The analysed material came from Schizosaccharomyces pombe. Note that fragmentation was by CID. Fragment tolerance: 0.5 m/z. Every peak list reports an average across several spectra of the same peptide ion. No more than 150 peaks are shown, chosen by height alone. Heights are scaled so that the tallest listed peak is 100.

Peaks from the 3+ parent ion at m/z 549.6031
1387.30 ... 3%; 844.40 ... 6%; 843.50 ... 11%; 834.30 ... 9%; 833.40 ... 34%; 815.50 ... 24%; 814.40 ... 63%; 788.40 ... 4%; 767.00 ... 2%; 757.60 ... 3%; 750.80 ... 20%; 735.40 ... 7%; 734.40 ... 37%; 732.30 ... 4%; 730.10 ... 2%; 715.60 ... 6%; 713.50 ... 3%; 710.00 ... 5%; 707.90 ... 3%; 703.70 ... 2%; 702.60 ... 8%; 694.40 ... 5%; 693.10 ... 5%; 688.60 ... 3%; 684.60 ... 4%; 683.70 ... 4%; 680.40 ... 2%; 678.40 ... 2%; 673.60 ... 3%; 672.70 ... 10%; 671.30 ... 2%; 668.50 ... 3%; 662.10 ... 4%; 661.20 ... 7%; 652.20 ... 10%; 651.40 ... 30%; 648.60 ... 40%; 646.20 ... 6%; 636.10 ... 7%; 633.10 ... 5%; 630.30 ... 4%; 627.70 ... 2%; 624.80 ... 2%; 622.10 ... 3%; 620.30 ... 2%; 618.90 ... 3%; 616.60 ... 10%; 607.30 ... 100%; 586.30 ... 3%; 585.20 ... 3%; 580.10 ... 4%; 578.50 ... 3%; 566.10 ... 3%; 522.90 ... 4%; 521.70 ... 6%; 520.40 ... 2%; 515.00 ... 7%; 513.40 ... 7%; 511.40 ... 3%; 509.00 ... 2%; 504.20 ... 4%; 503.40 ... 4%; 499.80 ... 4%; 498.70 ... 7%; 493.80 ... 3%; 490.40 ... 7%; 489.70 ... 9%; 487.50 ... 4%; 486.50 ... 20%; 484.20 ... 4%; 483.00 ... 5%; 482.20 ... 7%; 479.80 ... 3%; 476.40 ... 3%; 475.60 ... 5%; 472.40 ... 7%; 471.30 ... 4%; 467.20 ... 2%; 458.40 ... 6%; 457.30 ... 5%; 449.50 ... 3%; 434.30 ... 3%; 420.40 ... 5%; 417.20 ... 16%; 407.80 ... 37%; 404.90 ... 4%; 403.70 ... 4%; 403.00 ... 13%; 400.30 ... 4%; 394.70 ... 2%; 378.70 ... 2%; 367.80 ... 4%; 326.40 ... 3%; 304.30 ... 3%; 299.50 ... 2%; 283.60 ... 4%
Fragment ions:
* 814.40 = y(6)+
* 734.40 = b(6)+
* 407.80 = y(6)++
* 833.40 = b(7)+
* 651.40 = y(5)+
* 815.50 = y(6)+ isotope
* 750.80 = b(12)++
* 417.20 = b(7)++
* 834.30 = b(7)+ isotope
* 489.70 = b(8)-H2O++
* 735.40 = b(6)+ isotope
* 490.40 = b(4)+
* 515.00 = y(8)++
* 457.30 = y(7)++
Candidate sequences:
1) VYVQEDVYDEFIK (99%)
Modified residues: none
Elemental formula: C77H111N15O25
Theoretical neutral mass: 1645.7876 Da
Share of listed intensity explained: 38%
Backbone bonds with an ion: 6 of 12
Organism: Schizosaccharomyces pombe
Order not fixed by the main ion series: V1-Q4, D9-I12